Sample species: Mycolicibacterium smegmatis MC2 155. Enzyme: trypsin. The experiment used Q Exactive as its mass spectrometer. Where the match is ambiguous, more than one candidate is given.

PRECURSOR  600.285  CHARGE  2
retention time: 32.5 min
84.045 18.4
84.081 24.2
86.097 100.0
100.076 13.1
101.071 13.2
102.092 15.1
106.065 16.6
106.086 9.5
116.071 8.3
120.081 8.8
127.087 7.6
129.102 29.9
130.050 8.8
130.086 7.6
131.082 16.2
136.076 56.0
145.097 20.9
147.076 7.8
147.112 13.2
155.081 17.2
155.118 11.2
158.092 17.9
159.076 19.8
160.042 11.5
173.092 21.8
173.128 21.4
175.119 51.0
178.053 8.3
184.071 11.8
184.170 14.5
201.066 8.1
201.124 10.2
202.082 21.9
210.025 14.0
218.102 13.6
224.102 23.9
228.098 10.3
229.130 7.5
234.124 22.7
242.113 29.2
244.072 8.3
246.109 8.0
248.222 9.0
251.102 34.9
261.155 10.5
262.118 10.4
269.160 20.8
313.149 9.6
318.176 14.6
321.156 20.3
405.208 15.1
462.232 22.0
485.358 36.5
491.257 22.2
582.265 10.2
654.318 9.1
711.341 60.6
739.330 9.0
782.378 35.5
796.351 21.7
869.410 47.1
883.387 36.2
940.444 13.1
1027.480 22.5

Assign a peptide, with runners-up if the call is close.
ATSASAGYSSAAR (99%)

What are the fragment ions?
136.08 imm. Y
145.10 a2
155.08 b2-H2O
158.09 y1-NH3
173.09 b2
175.12 y1
228.10 internal SAS-H2O
229.13 y2-NH3
242.11 b3-H2O
246.11 internal SAS
313.15 b4-H2O
491.26 y5
654.32 y6
711.34 y7
782.38 y8
796.35 b9
869.41 y9
940.44 y10
1027.48 y11

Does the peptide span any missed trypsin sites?
The peptide contains none.

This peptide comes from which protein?
Uncharacterized protein (MSMEI_0215, I7G1D9), residues 208 to 220.

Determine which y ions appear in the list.
y1, y5, y6, y7, y8, y9, y10 and y11.